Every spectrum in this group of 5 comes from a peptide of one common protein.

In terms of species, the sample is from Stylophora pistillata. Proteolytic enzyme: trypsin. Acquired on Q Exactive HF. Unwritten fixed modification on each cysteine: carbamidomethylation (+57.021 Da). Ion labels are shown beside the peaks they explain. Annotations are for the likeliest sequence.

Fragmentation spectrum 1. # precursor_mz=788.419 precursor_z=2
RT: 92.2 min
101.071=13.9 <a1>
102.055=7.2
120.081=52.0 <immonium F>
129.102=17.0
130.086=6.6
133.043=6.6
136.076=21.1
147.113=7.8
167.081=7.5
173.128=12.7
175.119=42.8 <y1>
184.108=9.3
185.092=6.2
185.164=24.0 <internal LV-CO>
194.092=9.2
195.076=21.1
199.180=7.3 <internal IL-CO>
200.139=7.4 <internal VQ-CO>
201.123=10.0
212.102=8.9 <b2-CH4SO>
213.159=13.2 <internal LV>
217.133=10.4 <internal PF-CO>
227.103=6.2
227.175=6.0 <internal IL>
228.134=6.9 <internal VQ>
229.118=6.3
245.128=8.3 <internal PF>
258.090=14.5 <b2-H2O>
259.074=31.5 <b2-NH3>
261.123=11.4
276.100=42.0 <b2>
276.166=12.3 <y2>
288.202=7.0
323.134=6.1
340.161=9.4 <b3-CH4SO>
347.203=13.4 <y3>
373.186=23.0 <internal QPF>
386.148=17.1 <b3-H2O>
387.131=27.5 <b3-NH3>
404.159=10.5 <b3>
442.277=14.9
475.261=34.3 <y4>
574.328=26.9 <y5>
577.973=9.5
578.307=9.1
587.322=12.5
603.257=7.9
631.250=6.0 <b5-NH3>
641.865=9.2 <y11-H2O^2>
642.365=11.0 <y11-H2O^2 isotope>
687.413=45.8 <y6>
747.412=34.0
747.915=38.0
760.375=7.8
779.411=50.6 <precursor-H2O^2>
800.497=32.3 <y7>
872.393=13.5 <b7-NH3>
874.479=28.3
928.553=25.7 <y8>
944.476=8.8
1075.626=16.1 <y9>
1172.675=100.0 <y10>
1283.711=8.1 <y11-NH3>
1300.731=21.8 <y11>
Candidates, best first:
1. QM[Oxidation]QPFQILVQATR (0.99)

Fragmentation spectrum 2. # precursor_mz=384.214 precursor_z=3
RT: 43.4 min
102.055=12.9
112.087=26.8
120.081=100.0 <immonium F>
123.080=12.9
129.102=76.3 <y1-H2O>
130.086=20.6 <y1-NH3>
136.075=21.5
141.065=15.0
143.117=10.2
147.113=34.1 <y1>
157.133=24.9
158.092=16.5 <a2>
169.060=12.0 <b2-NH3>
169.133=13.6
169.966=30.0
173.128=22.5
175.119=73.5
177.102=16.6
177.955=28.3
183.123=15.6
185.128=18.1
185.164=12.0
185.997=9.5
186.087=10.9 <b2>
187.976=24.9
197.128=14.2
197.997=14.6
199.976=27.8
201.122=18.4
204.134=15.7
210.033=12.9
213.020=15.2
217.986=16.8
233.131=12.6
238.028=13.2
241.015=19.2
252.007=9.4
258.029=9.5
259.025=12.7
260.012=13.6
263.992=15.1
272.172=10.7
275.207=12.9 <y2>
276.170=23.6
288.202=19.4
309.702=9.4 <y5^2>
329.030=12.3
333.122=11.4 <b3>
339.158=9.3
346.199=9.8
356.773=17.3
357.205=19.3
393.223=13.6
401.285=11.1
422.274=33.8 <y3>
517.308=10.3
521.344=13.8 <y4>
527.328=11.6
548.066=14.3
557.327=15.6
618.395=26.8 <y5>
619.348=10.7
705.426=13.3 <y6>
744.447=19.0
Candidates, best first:
1. ANM[Oxidation]LSPVFKK (0.99)

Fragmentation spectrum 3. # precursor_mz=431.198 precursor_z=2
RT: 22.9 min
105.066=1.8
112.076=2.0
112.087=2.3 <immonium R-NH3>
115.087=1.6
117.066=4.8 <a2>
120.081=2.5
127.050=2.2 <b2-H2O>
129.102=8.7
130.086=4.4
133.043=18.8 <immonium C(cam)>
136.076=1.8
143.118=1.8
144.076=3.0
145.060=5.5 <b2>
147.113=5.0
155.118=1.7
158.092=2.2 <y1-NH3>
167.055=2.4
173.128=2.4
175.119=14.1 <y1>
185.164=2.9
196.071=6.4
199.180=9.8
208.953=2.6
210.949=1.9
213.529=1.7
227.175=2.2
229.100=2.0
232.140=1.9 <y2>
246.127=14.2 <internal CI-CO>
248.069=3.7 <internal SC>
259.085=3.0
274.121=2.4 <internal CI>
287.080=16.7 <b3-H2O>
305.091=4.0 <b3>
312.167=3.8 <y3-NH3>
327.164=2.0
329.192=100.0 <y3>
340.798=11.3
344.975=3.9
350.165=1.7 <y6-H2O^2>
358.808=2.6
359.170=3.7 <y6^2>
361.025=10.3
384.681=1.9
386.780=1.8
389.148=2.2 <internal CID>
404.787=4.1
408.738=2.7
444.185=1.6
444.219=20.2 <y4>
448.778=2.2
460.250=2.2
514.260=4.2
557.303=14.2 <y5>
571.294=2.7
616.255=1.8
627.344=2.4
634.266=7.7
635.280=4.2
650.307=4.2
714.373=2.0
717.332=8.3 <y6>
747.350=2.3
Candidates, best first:
1. GSCIDPGR (0.99)

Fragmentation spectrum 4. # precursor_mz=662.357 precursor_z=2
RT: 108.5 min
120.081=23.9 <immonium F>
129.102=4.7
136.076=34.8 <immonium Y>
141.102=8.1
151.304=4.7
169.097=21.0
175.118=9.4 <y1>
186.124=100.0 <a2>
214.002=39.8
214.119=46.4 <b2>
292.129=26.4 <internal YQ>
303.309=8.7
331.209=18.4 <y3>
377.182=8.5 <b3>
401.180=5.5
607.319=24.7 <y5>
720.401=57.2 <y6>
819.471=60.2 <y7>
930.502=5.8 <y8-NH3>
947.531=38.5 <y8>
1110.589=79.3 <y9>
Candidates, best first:
1. NVYQVIFEGVR (0.99)

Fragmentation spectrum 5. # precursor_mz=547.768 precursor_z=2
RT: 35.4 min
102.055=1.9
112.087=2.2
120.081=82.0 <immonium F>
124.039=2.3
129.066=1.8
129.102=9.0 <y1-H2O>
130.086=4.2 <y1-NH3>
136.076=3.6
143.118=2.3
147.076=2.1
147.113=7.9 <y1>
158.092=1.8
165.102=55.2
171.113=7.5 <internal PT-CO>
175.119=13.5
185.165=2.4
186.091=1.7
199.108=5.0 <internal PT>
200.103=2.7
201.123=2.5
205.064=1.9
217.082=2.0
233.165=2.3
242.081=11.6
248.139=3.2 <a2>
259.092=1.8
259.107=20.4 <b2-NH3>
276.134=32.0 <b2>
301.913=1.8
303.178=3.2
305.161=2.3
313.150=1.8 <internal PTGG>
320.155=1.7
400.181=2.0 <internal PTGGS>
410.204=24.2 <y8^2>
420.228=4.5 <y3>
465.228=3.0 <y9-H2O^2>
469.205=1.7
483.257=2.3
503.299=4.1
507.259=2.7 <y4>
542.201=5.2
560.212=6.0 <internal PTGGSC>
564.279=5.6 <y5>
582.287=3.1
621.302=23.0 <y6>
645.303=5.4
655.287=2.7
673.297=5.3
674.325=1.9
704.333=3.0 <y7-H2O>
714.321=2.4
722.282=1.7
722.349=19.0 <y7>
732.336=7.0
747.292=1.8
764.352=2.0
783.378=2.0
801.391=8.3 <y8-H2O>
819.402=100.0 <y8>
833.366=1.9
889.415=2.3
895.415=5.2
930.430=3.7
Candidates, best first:
1. FQPTGGSCIK (0.99)

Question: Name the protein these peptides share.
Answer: MAM and LDL-receptor class A domain-containing protein 1 (MALRD1, A0A2B4S394).